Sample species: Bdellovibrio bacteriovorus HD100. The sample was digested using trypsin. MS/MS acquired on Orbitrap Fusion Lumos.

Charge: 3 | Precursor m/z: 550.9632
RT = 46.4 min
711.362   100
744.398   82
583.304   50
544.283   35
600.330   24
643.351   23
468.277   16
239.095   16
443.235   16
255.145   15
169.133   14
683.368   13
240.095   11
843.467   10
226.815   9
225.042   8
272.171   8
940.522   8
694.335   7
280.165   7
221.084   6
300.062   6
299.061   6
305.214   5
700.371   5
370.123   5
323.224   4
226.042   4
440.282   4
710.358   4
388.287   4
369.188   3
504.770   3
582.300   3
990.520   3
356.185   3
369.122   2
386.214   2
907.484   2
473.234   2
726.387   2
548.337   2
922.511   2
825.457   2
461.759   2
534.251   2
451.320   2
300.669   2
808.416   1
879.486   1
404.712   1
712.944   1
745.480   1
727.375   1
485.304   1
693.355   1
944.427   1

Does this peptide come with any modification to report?
Yes. What should be reported: a TMTpro tag on the N-terminus.

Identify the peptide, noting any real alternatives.
1. (tmtpro)-YDQPVTVTGNPR, probability 0.99

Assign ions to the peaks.
y2 at 272.171, y3 at 386.214, y4 at 443.235, y5 at 544.283, y6 at 643.351, y7 at 744.398, y8 at 843.467, y9 at 940.522, b1 at 468.277, b2 at 583.304, b3 at 711.362, b4 at 808.416, b5 at 907.484, y2-NH3 at 255.145, y3-NH3 at 369.188, y7-H2O at 726.387, y7-NH3 at 727.375, y8-H2O at 825.457, y9-H2O at 922.511, y9-H2O^2 at 461.759, b3-H2O at 693.355, b3-NH3 at 694.335, b6-H2O at 990.520, a1 at 440.282, a3 at 683.368, a5 at 879.486, cleaved tag at 305.214

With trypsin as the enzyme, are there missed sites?
No site was missed.

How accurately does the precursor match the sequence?
Theoretical m/z 550.9639; mass error -1.2 ppm.

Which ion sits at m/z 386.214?
The ion y3 gives the peak at m/z 386.214; it corresponds to the last 3 residues (NPR), charge 1+.

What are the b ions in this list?
b1, b2, b3, b4 and b5.